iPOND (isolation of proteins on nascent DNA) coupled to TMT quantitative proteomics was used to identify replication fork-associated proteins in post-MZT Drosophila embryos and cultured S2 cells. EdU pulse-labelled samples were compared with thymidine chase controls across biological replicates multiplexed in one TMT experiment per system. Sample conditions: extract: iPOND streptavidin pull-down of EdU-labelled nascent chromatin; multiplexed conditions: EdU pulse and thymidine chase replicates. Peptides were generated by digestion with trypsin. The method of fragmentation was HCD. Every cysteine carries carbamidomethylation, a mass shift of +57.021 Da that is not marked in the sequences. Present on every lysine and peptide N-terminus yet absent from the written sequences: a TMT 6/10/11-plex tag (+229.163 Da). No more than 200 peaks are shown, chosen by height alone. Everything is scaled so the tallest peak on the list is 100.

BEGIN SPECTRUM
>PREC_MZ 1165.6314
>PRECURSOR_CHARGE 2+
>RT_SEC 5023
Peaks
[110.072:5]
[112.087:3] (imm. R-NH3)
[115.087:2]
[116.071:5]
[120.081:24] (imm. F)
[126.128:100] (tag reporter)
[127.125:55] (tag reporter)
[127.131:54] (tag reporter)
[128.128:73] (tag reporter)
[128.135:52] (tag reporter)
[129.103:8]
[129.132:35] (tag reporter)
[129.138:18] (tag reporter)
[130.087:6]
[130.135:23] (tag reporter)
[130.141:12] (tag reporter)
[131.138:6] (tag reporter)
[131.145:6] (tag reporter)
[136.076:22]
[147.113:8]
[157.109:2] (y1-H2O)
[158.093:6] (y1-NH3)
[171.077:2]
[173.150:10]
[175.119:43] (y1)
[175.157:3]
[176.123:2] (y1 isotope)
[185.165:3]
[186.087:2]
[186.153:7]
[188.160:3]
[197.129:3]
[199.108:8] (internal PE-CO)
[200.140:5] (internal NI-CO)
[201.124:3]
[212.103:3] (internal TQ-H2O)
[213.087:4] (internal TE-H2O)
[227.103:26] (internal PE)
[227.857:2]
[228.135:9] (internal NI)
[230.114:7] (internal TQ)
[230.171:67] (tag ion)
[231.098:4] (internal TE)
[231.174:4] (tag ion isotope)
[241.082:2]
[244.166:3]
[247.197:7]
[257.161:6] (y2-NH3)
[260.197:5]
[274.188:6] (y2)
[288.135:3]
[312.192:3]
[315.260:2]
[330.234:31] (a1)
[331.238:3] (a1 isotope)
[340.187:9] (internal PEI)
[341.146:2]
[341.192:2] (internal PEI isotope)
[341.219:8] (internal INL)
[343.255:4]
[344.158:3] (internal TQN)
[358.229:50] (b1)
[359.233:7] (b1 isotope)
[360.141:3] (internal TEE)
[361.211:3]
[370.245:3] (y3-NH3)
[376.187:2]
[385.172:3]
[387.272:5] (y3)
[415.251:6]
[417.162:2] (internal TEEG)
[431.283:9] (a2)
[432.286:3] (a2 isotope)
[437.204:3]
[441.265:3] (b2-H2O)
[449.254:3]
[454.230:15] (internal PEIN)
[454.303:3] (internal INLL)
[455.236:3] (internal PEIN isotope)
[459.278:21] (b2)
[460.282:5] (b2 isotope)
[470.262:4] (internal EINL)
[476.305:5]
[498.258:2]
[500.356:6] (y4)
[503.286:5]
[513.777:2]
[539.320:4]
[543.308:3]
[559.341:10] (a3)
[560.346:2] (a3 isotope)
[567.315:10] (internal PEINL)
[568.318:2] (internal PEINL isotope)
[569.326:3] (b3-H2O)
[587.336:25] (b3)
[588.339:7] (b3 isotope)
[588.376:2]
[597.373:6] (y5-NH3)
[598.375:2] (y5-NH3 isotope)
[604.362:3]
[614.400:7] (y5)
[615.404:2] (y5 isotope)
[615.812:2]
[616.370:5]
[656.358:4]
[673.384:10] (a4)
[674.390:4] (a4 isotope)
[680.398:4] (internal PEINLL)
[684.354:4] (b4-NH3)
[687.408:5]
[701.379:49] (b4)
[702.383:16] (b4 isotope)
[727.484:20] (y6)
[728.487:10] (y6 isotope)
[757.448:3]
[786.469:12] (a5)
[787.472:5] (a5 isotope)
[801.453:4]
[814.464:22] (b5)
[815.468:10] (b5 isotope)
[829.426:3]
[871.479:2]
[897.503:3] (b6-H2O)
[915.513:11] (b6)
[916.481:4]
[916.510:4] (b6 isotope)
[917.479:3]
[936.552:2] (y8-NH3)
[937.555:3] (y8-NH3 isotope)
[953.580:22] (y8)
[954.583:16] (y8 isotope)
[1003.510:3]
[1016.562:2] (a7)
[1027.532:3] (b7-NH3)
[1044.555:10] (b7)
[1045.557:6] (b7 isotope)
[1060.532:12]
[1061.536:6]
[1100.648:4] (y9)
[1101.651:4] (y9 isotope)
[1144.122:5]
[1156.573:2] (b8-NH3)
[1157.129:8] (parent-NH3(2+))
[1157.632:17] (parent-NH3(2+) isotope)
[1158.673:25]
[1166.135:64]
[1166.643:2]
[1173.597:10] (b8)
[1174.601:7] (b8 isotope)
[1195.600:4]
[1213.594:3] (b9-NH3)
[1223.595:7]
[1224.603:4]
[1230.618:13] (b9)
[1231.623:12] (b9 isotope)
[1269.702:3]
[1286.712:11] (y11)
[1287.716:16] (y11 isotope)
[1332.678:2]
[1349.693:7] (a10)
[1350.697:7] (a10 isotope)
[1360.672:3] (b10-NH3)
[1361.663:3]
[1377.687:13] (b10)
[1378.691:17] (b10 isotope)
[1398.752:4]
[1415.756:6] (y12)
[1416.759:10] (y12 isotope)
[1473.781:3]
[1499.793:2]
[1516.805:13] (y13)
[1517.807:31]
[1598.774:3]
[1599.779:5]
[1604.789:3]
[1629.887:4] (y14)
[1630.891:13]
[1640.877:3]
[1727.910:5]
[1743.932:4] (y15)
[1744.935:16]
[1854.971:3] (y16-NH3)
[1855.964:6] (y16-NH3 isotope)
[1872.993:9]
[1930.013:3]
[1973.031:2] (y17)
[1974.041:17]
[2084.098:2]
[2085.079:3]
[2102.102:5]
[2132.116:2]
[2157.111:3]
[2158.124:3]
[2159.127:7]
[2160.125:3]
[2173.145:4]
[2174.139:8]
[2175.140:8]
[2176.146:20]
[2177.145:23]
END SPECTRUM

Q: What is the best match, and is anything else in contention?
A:
1) QTQNITEEGFPEINLLVR | firm, 99%

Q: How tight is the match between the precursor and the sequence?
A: The deviation from the calculated m/z of 1165.6313 is +0.1 ppm.

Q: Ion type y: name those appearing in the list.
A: y1, y2, y3, y4, y5, y6, y8, y9, y11, y12, y13, y14, y15 and y17.